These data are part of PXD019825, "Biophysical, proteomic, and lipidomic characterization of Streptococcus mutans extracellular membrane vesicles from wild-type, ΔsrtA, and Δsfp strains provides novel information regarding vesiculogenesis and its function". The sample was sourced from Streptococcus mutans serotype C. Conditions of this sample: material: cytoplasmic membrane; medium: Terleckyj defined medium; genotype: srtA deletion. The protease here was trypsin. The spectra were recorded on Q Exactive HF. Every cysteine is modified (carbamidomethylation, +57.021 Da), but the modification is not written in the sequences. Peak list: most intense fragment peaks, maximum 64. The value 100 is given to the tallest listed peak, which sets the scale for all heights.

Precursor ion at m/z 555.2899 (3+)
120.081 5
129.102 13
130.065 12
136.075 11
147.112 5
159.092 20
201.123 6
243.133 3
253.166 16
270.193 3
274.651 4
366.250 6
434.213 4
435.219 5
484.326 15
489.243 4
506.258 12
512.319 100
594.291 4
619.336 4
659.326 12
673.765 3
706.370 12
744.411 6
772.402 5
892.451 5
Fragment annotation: 129.102 [y1-H2O] | 136.075 [imm. Y] | 147.112 [y1] | 159.092 [imm. W] | 434.213 [b3] | 435.219 [y4] | 506.258 [y5] | 619.336 [y6] | 659.326 [b5] | 706.370 [y7] | 744.411 [a6] | 772.402 [b6] | 892.451 [y8]
Peptide: YRNPQLWSLASNSK
Confidence: 99%
Next best: none close
Modified residues: none | Molecular formula: C74H114N22O22 | Calculated monoisotopic mass: 1662.8478 Da | Precursor mass error: +0.0 ppm | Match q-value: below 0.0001 | Order not shown by the fragments: Y1-N3, P4-Q5, S11-S13